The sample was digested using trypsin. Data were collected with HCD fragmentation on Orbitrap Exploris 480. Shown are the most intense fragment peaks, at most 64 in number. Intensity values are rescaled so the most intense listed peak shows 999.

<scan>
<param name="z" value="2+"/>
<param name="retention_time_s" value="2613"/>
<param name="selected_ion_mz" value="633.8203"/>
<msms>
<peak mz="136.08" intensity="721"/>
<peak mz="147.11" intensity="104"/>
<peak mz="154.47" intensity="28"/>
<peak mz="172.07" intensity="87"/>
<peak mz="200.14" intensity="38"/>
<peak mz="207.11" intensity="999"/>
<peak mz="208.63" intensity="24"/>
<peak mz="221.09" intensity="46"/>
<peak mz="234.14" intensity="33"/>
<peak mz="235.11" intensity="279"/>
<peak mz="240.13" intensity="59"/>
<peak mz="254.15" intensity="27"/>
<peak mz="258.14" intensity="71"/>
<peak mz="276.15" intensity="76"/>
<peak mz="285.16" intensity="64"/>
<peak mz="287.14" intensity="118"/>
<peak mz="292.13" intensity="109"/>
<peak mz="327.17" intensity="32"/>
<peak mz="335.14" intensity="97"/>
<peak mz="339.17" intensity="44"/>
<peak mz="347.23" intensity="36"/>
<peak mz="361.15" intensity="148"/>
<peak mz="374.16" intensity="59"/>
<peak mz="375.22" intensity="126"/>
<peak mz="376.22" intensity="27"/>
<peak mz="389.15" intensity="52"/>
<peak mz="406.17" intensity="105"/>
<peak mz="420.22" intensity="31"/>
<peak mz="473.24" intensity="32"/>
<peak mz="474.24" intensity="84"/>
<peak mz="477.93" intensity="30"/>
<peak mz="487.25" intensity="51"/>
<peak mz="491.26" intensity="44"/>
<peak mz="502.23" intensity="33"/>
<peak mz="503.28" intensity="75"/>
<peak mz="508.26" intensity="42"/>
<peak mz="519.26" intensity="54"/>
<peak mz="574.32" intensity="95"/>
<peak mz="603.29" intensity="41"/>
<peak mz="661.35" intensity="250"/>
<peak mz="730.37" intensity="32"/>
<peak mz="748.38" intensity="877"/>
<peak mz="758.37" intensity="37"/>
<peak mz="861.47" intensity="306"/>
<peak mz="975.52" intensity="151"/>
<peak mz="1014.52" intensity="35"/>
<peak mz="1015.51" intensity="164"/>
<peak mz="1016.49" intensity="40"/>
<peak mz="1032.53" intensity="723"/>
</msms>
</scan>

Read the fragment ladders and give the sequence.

With a charge of 2+, the precursor at m/z 633.8203 amounts to 1265.626 Da as a neutral molecule.

The y series goes from the C-terminus, and its starting value is water plus a proton (19.018):
y1 147.11: +128.09 = K
y2 276.15: +129.04 = E
y3 375.22: +99.07 = V
y4 503.28: +128.06 = Q
y5 574.32: +71.04 = A
y6 661.35: +87.03 = S
y7 748.38: +87.03 = S
y8 861.47: +113.09 = L/I
y9 975.52: +114.05 = N
y10 1032.53: +57.01 = G
From the final y ion to the whole peptide (MH+): 234.10 = possibly A + Y, or F + S, or H + P

b series, read from the N-terminus, beginning at a proton (1.007):
b2 235.11: +234.10 = possibly A + Y, or F + S, or H + P
b3 292.13: +57.02 = G
b4 406.17: +114.04 = N
b5 519.26: +113.09 = L/I

Partial sequence: <234.10>GNLSSAQVEK. L stands for leucine or isoleucine, which have the same mass.

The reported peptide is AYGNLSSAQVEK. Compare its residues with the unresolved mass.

AY weighs 234.100, for the gap of 234.10.
Peptide mass: 1265.625 Da (calculated).

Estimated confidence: confident, 99%
Peak labels:
Imm-Y 136.08
y1 147.11
GN internal 172.07
a2 207.11
YG internal 221.09
b2 235.11
y2-H2O 258.14
y2 276.15
GNL internal 285.16
SAQ internal 287.14
b3 292.13
YGN internal 335.14
y3 375.22
b4-NH3 389.15
b4 406.17
a5 491.26
b5-NH3 502.23
y4 503.28
y10-NH3++ 508.26
b5 519.26
y5 574.32
y6 661.35
y7-H2O 730.37
y7 748.38
y8 861.47
y9 975.52
y10-H2O 1014.52
y10-NH3 1015.51
y10 1032.53